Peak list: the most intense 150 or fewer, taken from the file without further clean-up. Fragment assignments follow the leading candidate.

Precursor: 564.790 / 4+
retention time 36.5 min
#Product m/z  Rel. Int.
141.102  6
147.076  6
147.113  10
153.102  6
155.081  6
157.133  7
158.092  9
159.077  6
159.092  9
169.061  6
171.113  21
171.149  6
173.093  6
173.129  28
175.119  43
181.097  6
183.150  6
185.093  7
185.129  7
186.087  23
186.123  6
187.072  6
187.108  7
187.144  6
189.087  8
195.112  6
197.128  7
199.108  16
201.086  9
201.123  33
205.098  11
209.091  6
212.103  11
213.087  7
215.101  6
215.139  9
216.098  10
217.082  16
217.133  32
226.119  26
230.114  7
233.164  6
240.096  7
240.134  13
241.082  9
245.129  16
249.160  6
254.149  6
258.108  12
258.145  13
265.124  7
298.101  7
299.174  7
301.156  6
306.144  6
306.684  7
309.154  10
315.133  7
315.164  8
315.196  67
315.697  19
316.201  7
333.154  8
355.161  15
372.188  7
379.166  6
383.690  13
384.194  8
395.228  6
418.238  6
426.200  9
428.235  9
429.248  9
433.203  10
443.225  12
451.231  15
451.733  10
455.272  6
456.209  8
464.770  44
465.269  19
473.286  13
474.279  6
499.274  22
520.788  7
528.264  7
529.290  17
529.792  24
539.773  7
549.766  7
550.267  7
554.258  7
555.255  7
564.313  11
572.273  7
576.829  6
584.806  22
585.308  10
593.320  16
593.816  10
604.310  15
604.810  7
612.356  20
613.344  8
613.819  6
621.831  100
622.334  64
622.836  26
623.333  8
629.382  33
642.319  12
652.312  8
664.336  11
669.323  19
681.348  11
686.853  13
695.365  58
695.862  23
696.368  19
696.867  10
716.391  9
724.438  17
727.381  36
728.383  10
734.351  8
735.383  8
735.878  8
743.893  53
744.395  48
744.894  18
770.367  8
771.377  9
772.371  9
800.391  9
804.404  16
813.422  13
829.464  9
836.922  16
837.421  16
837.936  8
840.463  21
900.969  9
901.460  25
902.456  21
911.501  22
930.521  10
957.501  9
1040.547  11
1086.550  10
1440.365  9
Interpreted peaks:
mz,ion
621.831,y11^2+
315.196,y5^2+
622.334,y11^2+ isotope
695.365,y12^2+
743.893,y13^2+
744.395,y13^2+ isotope
464.770,y8^2+
175.119,y1
727.381,y6-NH3
629.382,y5
217.133,int(PF-CO)
226.119,int(PQ)
622.836,y11^2+ 2nd isotope
186.087,int(GQ)
695.862,y12^2+ isotope
499.274,y4-NH3
911.501,y8-NH3
584.806,y10-NH3^2+
171.113,a2
840.463,y7-NH3
612.356,y5-NH3
315.697,y5^2+ isotope
465.269,y8^2+ isotope
696.368,y12^2+ 2nd isotope
669.323,int(PQEKGE)
744.894,y13^2+ 2nd isotope
529.290,y9^2+
199.108,b2
245.129,int(PF)
836.922,y15^2+
593.320,y10^2+
837.421,y15^2+ isotope
355.161,int(PQE)
240.134,int(EK-H2O)
258.145,int(EK)
686.853,y12-NH3^2+
258.108,int(QE)
443.225,int(QEKG)
1040.547,y9-NH3
205.098,int(FG)
585.308,y10-NH3^2+ isotope
696.867,y12^2+ 3rd isotope
309.154,b3-H2O
728.383,y6-NH3 isotope
593.816,y10^2+ isotope
428.235,y3-NH3
158.092,y1-NH3
900.969,y16^2+
429.248,y7^2+
201.086,int(EA)
333.154,int(FGQ)
315.164,int(EKG)
735.878,y13-NH3^2+ isotope
735.383,y13-NH3^2+
770.367,b7
456.209,b4
623.333,y11^2+ 3rd isotope
157.133,int(AL-CO)
316.201,y5^2+ 2nd isotope
185.129,int(AL)
240.096,int(QE-H2O)
306.684,y5-NH3^2+
230.114,int(QE-CO)
299.174,a3
169.061,int(GE-H2O)
173.093,int(EA-CO)
187.072,int(GE)
455.272,int(LANR)
186.123,int(KG)
181.097,b2-H2O
159.077,int(GE-CO)
Candidates:
#1 TPQEKGEPFGQEALDLANRR: near certain
Modifications: none | Chemical formula: C96H154N30O33 | Calculated monoisotopic mass: 2255.1295 Da | Intensity explained: 64% | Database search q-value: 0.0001 | From protein: Probable endonuclease LCL3 (MMYC01_207654, A0A175VX81) | Residues: 523-542 | Organism: Madurella mycetomatis | Residues whose order the peaks leave open: T1-P2, Q3-E4, G6-E7, L14-D15, L16-R19

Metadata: This sample is of Madurella mycetomatis origin. The sample: strain: MM55; material: mycelia; treatment: iron limitation; time: 7 days; medium: iron-deplete yeast nitrogen base with glucose and glutamine, pH 6.5; extract: SDS lysate, FASP tryptic digest. For digestion, trypsin was used. Mass spectrometer Q Exactive, fragmentation HCD.